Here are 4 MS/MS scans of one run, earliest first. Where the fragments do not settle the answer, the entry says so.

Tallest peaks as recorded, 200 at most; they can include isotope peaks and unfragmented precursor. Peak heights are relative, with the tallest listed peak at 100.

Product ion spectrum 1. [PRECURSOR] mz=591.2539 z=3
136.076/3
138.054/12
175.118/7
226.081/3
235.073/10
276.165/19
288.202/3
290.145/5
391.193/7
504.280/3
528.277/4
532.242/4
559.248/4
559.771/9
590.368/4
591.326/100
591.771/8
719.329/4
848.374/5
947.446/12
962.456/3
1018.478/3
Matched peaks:
175.118: y1 +R
276.165: y2 +T
391.193: y3 +N(deam)
504.280: y4 +L
1018.478: y10
226.081: b2-H2O
Hits:
* ENNSGDHPGSGSELN(deam)TR - 0.90
PTMs: deamidation on N15
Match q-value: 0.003
Neutral mass: 1770.740 Da

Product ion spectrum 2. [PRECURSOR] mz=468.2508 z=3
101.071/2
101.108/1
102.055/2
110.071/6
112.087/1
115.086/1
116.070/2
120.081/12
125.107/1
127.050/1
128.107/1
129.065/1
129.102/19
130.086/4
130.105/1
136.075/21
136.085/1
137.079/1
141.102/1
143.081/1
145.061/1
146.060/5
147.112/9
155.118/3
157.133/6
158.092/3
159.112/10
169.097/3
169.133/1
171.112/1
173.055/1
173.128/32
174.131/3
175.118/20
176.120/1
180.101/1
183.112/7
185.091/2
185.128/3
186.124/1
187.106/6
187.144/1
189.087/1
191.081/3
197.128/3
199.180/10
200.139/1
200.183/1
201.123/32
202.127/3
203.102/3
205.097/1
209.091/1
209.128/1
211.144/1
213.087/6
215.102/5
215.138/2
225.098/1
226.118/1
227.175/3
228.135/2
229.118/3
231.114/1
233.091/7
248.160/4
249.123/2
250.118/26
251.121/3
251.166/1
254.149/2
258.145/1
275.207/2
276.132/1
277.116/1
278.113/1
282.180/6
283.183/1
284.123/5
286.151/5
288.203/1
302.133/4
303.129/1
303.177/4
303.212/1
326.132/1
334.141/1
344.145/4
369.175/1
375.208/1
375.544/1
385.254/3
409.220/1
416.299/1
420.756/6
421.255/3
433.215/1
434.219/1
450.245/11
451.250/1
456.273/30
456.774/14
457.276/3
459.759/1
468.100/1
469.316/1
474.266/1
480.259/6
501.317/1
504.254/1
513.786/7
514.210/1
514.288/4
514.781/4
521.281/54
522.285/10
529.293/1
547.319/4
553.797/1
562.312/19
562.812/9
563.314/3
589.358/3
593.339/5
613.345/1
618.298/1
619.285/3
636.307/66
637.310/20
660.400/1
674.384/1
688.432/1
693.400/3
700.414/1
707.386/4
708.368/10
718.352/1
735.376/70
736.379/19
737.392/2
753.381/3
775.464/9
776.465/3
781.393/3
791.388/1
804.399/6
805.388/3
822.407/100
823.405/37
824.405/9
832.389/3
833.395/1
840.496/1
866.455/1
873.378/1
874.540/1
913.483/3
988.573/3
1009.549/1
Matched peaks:
175.118: y1 +R
251.166: y4²⁺ +GIR
840.496: y7 +PLE
420.756: y7²⁺
456.273: y8²⁺ +A
513.786: y9²⁺ +D
562.312: y10²⁺ +P
375.208: y10³⁺
278.113: b2 +NY
158.092: y1-NH3
613.345: y5-NH3
553.797: y10-NH3²⁺
250.118: a2
102.055: immonium E
112.087: immonium R-NH3
136.075: immonium Y
137.079: immonium Y+i
176.120: y1+i
251.121: a2+i
375.544: y10³⁺+i
421.255: y7²⁺+i
456.774: y8²⁺+i
457.276: y8²⁺+2i
514.288: y9²⁺+i
562.812: y10²⁺+i
563.314: y10²⁺+2i
Hits:
* NYPDAPLEGIRR selected as M+2 - 0.90
PTMs: none
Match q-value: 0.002
Neutral mass: 1401.731 Da (M+2 peak)

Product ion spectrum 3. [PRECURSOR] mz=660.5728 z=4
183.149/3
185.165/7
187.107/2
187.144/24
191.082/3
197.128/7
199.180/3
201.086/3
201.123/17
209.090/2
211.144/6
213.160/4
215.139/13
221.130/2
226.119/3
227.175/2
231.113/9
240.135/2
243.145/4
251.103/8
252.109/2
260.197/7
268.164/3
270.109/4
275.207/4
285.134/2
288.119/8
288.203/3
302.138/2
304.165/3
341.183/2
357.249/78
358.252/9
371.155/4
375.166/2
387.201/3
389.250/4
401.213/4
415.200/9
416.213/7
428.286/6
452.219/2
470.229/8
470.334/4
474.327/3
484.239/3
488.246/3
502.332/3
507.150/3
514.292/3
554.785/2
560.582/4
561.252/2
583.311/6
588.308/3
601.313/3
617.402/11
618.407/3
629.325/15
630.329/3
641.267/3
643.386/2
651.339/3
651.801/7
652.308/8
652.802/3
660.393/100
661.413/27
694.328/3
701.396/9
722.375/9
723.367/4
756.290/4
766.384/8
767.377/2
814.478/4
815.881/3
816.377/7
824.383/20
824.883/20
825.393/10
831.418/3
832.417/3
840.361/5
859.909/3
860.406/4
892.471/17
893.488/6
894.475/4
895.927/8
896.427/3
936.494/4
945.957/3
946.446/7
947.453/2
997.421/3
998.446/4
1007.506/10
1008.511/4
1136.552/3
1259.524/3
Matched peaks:
275.207: y2 +KK
389.250: y3 +N
502.332: y4 +I
894.475: y8
860.406: y15²⁺
895.927: y16²⁺ +A
946.446: y17²⁺ +T
215.139: b2 +IT
601.313: b6
816.377: b15²⁺
815.881: y14-H2O²⁺
197.128: b2-H2O
268.164: b3-H2O
484.239: b5-H2O
583.311: b6-H2O
831.418: b8-H2O
187.144: a2
832.417: b8-H2O+i
896.427: y16²⁺+i
Hits:
* ITAESVFTAAPYNHENGIAC(triox)INKK - 0.35
Neutral mass: 2638.262 Da

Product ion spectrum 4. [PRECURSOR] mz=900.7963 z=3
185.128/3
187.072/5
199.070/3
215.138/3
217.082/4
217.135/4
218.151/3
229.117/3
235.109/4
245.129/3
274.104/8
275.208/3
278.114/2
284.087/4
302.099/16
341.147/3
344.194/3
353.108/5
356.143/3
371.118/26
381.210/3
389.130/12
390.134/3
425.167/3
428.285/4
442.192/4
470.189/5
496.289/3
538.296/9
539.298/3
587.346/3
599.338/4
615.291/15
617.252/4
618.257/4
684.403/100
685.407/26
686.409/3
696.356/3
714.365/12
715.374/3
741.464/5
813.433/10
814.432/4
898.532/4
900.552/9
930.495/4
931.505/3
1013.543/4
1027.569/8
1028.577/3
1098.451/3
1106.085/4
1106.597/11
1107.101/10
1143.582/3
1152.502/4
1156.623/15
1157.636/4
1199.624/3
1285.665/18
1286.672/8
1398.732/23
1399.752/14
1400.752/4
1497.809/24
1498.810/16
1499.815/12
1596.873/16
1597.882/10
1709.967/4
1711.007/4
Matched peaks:
275.208: y2 +KK
587.346: y5 +PSQ
684.403: y6 +P
898.532: y8 +TL
1027.569: y9 +E
1156.623: y10 +E
1285.665: y11 +E
1398.732: y12 +L
1497.809: y13 +V
1596.873: y14 +V
1709.967: y15 +L
1106.085: y20²⁺
302.099: b3 +DGE
389.130: b4 +S
284.087: b3-H2O
371.118: b4-H2O
470.189: b5-H2O
274.104: a3
187.072: int. GE
199.070: int. ES-H2O
215.138: int. TL
217.082: int. ES
229.117: int. DL
344.194: int. SQK
538.296: int. PPSQK
390.134: b4+i
539.298: int. PPSQK+i
685.407: y6+i
686.409: y6+2i
1028.577: y9+i
1106.597: y20²⁺+i
1107.101: y20²⁺+2i
1157.636: y10+i
1286.672: y11+i
1498.810: y13+i
1499.815: y13+2i
1597.882: y14+i
Hits:
* DGESVDASDLLVVLEEETLPPSQKK selected as M+2 - 0.99
PTMs: none
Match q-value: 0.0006
Neutral mass: 2699.367 Da (M+2 peak)

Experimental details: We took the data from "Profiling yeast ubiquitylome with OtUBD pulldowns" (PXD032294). The sample material stems from Saccharomyces cerevisiae. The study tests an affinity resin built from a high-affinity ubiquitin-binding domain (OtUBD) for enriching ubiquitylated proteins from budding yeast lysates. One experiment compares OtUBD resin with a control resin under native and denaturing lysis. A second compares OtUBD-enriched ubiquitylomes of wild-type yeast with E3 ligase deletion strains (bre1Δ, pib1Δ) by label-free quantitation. The sample: material: whole cell lysate, affinity pulldown eluate; medium: YPD; time: mid-exponential phase. Digestion of the proteins employed trypsin. Instrument: Q Exactive.